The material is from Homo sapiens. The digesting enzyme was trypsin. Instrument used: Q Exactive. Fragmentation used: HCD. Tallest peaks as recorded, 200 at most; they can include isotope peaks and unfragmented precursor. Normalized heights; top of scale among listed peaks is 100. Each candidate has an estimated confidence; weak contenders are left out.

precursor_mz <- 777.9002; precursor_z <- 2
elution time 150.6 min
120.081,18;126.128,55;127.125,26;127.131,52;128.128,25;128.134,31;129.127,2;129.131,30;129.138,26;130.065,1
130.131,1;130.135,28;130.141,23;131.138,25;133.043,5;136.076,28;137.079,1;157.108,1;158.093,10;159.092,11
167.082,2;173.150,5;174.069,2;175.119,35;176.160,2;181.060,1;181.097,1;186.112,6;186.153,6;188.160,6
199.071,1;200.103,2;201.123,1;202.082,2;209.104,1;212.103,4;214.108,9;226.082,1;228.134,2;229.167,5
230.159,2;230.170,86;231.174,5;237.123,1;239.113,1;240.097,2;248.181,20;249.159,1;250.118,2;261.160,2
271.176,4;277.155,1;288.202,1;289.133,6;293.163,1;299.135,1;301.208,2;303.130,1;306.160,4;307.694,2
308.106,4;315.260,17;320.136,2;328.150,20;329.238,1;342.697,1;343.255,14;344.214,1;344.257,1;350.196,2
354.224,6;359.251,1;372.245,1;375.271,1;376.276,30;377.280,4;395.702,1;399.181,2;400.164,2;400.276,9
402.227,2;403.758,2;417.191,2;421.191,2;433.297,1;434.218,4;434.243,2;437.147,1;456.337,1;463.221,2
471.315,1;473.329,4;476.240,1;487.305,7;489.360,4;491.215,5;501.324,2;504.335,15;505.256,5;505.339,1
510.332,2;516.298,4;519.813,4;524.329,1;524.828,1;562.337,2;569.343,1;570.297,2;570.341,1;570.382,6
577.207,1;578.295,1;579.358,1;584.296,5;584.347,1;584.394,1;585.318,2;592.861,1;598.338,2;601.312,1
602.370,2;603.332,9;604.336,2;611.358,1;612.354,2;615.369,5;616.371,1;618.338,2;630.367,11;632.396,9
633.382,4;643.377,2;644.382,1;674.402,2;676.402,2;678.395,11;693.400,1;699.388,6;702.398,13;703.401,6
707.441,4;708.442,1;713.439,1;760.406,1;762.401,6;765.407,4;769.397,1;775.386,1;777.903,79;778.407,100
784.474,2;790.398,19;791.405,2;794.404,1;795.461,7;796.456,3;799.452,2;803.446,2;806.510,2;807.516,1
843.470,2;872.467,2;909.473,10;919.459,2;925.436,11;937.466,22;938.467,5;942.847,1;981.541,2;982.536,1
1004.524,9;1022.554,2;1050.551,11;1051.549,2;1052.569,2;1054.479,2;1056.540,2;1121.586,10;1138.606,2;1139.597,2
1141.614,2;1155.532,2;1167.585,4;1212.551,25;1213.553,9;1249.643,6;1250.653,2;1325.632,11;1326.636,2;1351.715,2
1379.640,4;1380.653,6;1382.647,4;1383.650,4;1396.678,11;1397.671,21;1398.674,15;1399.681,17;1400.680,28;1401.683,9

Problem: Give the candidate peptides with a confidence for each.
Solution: (+229.16)-LGTEC(+57.02)FLAQMR (prob. 0.99)

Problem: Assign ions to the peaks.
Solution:
- 120.081: imm. F
- 126.128: tag reporter
- 127.125: tag reporter
- 127.131: tag reporter
- 128.128: tag reporter
- 128.134: tag reporter
- 129.127: tag reporter
- 129.131: tag reporter
- 129.138: tag reporter
- 130.131: tag reporter
- 130.135: tag reporter
- 130.141: tag reporter
- 131.138: tag reporter
- 133.043: imm. C(cam)
- 157.108: y1-H2O
- 158.093: y1-NH3
- 175.119: y1
- 230.170: cleaved tag
- 231.174: cleaved tag+i
- 289.133: y2-NH3
- 306.160: y2
- 315.260: a1
- 343.255: b1
- 344.257: b1+i
- 400.276: b2
- 417.191: y3-NH3
- 421.191: internal C(+57.02)FL
- 434.218: y3
- 437.147: internal EC(+57.02)F
- 463.221: y7^2
- 473.329: a3
- 501.324: b3
- 505.256: y4
- 601.312: y5-NH3
- 602.370: a4
- 612.354: b4-H2O
- 618.338: y5
- 630.367: b4
- 762.401: a5
- 765.407: y6
- 769.397: precursor-NH3^2
- 777.903: precursor^2
- 778.407: precursor^2+i
- 790.398: b5
- 791.405: b5+i
- 909.473: a6
- 919.459: b6-H2O
- 925.436: y7
- 937.466: b6
- 938.467: b6+i
- 1022.554: a7
- 1050.551: b7
- 1051.549: b7+i
- 1054.479: y8
- 1121.586: b8
- 1155.532: y9
- 1212.551: y10
- 1213.553: y10+i
- 1249.643: b9
- 1250.653: b9+i